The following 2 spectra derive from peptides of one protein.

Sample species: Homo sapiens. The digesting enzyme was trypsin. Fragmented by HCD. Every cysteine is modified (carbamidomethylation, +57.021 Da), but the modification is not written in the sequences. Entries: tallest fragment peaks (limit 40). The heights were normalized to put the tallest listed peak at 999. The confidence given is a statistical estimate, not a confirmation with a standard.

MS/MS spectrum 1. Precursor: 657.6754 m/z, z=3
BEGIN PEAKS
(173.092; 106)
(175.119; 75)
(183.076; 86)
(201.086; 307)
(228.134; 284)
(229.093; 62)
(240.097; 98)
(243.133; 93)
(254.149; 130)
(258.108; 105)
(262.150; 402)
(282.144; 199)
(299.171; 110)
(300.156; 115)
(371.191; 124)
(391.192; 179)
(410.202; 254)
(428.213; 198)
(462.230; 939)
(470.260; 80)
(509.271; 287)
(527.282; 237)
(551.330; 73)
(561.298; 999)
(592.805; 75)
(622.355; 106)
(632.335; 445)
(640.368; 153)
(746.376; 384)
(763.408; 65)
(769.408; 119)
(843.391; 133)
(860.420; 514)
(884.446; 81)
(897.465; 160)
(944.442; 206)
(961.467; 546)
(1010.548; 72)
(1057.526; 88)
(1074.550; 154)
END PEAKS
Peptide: EAVQVLEQLTNNAVAESR, 0.99
Peak labels:
* 173.092 = a2+
* 175.119 = y1+
* 183.076 = b2-H2O+
* 201.086 = b2+
* 228.134 = int. VQ
* 229.093 = int. NN
* 240.097 = int. EQ-H2O
* 243.133 = int. LE
* 258.108 = int. EQ
* 262.150 = y2+
* 282.144 = b3-H2O+
* 299.171 = int. AVQ
* 300.156 = b3+
* 371.191 = int. LEQ
* 391.192 = y3+
* 410.202 = b4-H2O+
* 428.213 = b4+
* 462.230 = y4+
* 470.260 = int. QVLE
* 509.271 = b5-H2O+
* 527.282 = b5+
* 561.298 = y5+
* 592.805 = y11-H2O++
* 622.355 = b6-H2O+
* 632.335 = y6+
* 640.368 = b6+
* 746.376 = y7+
* 769.408 = b7+
* 843.391 = y8-NH3+
* 860.420 = y8+
* 897.465 = b8+
* 944.442 = y9-NH3+
* 961.467 = y9+
* 1010.548 = b9+
* 1057.526 = y10-NH3+
* 1074.550 = y10+

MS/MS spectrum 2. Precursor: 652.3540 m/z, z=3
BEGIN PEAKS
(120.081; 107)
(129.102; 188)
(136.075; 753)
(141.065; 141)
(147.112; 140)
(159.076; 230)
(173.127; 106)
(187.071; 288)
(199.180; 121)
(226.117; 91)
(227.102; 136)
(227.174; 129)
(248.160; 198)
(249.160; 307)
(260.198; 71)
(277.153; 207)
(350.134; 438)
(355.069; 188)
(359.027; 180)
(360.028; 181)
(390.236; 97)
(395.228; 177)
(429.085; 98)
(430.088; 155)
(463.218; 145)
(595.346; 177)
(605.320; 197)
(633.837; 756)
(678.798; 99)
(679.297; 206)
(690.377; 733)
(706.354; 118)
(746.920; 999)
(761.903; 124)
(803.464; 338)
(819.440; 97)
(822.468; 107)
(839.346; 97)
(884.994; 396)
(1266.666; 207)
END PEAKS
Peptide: GEYILLGGSDKQVSLFTK, 0.99
Peak labels:
* 120.081 = immonium F
* 129.102 = y1-H2O+
* 136.075 = immonium Y
* 147.112 = y1+
* 159.076 = a2+
* 187.071 = b2+
* 199.180 = int. IL-CO
* 227.174 = int. IL
* 248.160 = y2+
* 249.160 = int. YI-CO
* 277.153 = int. YI
* 350.134 = b3+
* 390.236 = int. YIL
* 395.228 = y3+
* 463.218 = b4+
* 595.346 = y5+
* 605.320 = y11++
* 633.837 = y12++
* 690.377 = y13++
* 746.920 = y14++
* 803.464 = y15++
* 822.468 = y7+
* 884.994 = y16++
* 1266.666 = y12+

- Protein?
  Intraflagellar transport protein 122 homolog (IFT122, Q9HBG6).

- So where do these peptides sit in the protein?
  GEYILLGGSDKQVSLFTK (292-309), EAVQVLEQLTNNAVAESR (893-910).

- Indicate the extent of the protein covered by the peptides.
  36 out of 1241 residues (3%).